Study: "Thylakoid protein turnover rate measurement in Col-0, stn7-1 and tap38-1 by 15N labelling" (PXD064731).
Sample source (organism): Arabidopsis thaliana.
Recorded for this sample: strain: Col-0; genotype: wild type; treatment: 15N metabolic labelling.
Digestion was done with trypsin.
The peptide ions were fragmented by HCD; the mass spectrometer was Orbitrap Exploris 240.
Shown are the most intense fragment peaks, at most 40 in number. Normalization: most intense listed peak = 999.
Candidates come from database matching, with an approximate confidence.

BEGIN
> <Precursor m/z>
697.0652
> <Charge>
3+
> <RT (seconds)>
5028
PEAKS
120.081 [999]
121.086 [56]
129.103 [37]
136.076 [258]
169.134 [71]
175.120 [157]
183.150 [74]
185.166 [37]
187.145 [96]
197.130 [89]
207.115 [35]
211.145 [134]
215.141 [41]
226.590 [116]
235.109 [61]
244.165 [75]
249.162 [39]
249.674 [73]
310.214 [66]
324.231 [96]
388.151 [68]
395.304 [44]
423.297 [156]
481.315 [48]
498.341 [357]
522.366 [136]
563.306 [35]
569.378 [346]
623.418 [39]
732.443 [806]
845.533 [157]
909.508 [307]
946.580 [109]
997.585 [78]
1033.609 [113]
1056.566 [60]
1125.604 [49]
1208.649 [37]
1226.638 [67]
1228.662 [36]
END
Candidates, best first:
1) VPLIVTGNDFSTLYAPLIR [confident, 99%]
Elemental formula: C98H157N23O27; Cleavages seen: 13 of 18; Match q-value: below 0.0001; Order not fixed by the main ion series: V1-P2, G7-D9, P16-I18
Peak identities: 120.081 = immonium F; 732.443 = y6; 498.341 = y4; 569.378 = y5; 909.508 = b9; 136.076 = immonium Y; 175.120 = y1; 845.533 = y7; 423.297 = b4; 522.366 = b5; 211.145 = int PL; 1033.609 = y9; 946.580 = y8; 324.231 = int PLI; 187.145 = int TL-CO; 197.130 = b2; 183.150 = int PL-CO; 249.674 = y4++; 169.134 = a2; 1226.638 = b12-H2O; 310.214 = b3; 235.109 = int FS; 1056.566 = b10; 121.086 = immonium F M+1; 1125.604 = b11-H2O; 481.315 = y4-NH3; 395.304 = a4; 215.141 = int TL; 623.418 = b6; 207.115 = int FS-CO